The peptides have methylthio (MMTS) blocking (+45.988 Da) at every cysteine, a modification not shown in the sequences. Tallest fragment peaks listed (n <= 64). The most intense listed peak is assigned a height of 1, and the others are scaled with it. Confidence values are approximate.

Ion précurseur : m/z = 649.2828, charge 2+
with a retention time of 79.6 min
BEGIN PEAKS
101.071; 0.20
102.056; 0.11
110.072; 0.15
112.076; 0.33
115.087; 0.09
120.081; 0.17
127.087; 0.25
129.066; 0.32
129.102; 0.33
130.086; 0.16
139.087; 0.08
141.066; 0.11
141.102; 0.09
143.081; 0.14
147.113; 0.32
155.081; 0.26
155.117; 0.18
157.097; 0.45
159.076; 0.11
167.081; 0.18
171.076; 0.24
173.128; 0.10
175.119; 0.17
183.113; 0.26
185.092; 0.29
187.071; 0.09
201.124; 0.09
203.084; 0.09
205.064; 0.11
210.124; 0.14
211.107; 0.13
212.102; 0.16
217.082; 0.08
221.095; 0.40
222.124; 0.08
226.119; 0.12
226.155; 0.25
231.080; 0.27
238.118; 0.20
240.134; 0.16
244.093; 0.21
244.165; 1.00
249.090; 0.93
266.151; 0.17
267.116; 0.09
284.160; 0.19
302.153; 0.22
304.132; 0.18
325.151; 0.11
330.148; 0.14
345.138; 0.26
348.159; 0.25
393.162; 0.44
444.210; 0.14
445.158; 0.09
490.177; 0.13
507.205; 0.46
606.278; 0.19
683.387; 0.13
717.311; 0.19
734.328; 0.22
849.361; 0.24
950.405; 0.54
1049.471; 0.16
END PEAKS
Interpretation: M[Oxidation]TVTDQVNCPK
Estimated confidence: 99%
PTMs: oxidation on M1
Molecular formula: C51H88N14O19S3
Precursor mass error: -0.1 ppm
Intensity explained: 60%
Backbone bonds with an ion: 9 of 10
Source protein: Apolipoprotein D (APOD, P05090)
Order taken from the database: M1-T2
Fragment ions: 101.071: immonium Q, 129.102: y1-H2O, 130.086: y1-NH3, 147.113: y1, 173.128: TV-CO internal, 183.113: TV-H2O internal, 185.092: b2-CH4SO, 201.124: TV internal, 217.082: TD internal, 221.095: a2, 226.155: y2-H2O, 231.080: b2-H2O, 244.093: DQ internal, 244.165: y2, 249.090: b2, 284.160: b3-CH4SO, 330.148: b3-H2O, 345.138: TDQ internal, 348.159: b3, 393.162: y3, 444.210: VTDQ internal, 490.177: y4-NH3, 507.205: y4, 606.278: y5, 717.311: y6-NH3, 734.328: y6, 849.361: y7, 950.405: y8, 1049.471: y9

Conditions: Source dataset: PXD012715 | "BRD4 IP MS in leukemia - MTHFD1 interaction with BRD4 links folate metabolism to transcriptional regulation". Species sampled: Homo sapiens. Recorded for this sample: material: nuclear extract of leukemia cells; treatment: IgG control pull-down; extract: BRD4 immunopurification, on-bead digest. The proteins were cleaved with trypsin. Instrument: Q Exactive (fragmentation by HCD).